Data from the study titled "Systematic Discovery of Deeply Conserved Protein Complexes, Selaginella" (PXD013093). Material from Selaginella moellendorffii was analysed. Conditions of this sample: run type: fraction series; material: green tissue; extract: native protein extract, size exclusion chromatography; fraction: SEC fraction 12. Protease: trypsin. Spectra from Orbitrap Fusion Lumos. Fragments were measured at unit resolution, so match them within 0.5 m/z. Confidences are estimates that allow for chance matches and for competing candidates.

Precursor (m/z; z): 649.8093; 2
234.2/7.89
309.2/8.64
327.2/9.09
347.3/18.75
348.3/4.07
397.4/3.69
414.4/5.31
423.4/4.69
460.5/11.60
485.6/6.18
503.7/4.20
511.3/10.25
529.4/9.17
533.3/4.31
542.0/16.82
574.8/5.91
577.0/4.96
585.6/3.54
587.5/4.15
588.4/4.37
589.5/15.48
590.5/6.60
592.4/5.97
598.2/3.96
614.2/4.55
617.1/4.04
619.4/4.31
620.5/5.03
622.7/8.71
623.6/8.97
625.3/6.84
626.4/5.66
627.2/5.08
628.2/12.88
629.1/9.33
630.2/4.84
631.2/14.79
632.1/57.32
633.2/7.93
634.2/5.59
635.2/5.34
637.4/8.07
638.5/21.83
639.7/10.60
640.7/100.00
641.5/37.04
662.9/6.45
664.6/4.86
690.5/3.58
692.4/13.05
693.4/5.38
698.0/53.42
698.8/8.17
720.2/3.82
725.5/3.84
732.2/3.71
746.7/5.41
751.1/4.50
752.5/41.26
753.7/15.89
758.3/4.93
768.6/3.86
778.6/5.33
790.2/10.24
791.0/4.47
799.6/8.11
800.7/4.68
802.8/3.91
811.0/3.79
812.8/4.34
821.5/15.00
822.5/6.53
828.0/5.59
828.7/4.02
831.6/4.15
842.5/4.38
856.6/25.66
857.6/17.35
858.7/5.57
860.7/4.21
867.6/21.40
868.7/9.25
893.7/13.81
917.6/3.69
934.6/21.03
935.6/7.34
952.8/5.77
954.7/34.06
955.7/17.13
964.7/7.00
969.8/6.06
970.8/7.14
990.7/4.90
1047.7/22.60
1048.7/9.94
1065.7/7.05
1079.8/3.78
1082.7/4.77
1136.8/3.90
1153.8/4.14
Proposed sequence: ESQSDYEILSK (confidence 99%)
Mods: none; Calculated mass: 1297.6038 Da; Mass error: +0.2 ppm; Measured neutral mass: 1297.604 Da; Residues whose order the peaks leave open: E1-S2, S10-K11
Assignments: 640.7 is precursor-H2O²⁺, 752.5 is y6, 954.7 is y8, 867.6 is y7, 934.6 is b8-H2O, 347.3 is y3, 955.7 is y8 13C, 542.0 is y9²⁺, 753.7 is y6 13C, 589.5 is y5, 821.5 is b7-H2O, 692.4 is b6-H2O, 460.5 is y4, 868.7 is y7 13C, 529.4 is b5-H2O, 327.2 is b3-H2O, 234.2 is y2, 590.5 is y5 13C, 414.4 is b4-H2O, 1082.7 is y9